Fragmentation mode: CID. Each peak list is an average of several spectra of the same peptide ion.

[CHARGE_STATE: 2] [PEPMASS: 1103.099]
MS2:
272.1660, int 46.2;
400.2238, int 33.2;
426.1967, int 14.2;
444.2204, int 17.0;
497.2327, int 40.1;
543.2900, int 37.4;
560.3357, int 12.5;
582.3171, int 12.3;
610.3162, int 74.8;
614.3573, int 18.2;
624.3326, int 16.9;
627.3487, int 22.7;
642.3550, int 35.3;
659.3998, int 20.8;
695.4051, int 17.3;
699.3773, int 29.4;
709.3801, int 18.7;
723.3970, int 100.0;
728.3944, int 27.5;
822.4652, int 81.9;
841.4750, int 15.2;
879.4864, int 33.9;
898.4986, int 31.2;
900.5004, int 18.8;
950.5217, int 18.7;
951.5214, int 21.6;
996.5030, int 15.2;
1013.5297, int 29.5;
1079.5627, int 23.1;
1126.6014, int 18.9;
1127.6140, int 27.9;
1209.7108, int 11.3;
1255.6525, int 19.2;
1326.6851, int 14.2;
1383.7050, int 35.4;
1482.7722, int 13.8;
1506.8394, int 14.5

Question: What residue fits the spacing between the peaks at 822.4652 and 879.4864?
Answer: Difference 57.0212, in line with glycine (G) (residue mass 57.0215).

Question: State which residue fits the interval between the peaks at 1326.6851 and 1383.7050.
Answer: The residue matching the gap of 57.0199 is glycine (G), residue mass 57.0215.

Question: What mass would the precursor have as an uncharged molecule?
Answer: 2204.183 Da, which is the difference m/z − 1.00728 multiplied by 2.

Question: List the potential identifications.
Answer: VYYALLVGAELDGLTNLQPR
Reliability: 99%

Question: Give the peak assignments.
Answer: 272.1660: y2, 400.2238: y3, 627.3487: y5, 728.3944: y6, 841.4750: y7, 898.4986: y8, 1013.5297: y9, 1126.6014: y10, 1255.6525: y11, 1326.6851: y12, 1383.7050: y13, 1482.7722: y14, 426.1967: b3, 497.2327: b4, 610.3162: b5, 723.3970: b6, 822.4652: b7, 879.4864: b8, 950.5217: b9, 1079.5627: b10, 996.5030: y9-NH3, 582.3171: a5, 695.4051: a6, 951.5214: b9 isotope

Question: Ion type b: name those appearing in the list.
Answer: b3, b4, b5, b6, b7, b8, b9 and b10.

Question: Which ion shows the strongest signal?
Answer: The peak at m/z 723.3970 is the ion b6, which here means the first 6 residues (VYYALL), charge 1+.

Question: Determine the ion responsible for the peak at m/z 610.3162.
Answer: mz=610.3162; ion=b5; description=the first 5 residues (VYYAL), charge 1+

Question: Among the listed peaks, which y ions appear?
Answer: y2, y3, y5, y6, y7, y8, y9, y10, y11, y12, y13 and y14.